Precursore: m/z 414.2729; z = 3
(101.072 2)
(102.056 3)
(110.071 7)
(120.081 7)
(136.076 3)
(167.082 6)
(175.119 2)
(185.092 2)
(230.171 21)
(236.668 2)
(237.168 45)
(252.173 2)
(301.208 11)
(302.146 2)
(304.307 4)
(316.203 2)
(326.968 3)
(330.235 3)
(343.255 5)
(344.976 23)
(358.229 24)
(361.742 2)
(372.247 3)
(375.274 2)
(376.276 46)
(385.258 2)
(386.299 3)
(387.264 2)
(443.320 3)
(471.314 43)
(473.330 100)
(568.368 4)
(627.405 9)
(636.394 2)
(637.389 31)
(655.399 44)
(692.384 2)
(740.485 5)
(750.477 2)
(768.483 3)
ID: (+229.16)-QLPSIPK(+229.16)
Conf.: 0.98
Mods: a TMT 6/10/11-plex tag on the N-terminus and a TMT 6/10/11-plex tag on K7
Theoretical neutral mass: 1239.7957 Da
Precursor error: +1.0 ppm
Share of listed intensity explained: 81%
Cleavages seen: 6 of 6
Protein's organism: Rattus norvegicus
Precursor neutral mass: 1239.797 Da
Order taken from the database: none
Assignments:
ion	m/z
Q immonium	101.072
int PS-H2O	167.082
int PS	185.092
intact tag	230.171
y2++	237.168
a1	330.235
b1	358.229
y1	376.276
a2	443.320
b2	471.314
y2	473.330
b3	568.368
a4	627.405
b4-H2O	637.389
b4	655.399
a5	740.485
b5-H2O	750.477
b5	768.483

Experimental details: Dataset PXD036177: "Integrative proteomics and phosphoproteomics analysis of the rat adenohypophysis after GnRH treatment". Taxonomy: Rattus norvegicus. Sample details: material: adenohypophysis; multiplexed conditions: negative control and GnRH (gonadorelin) treated. Digestion: trypsin. Instrument used: Q Exactive HF. Fragmentation used: HCD.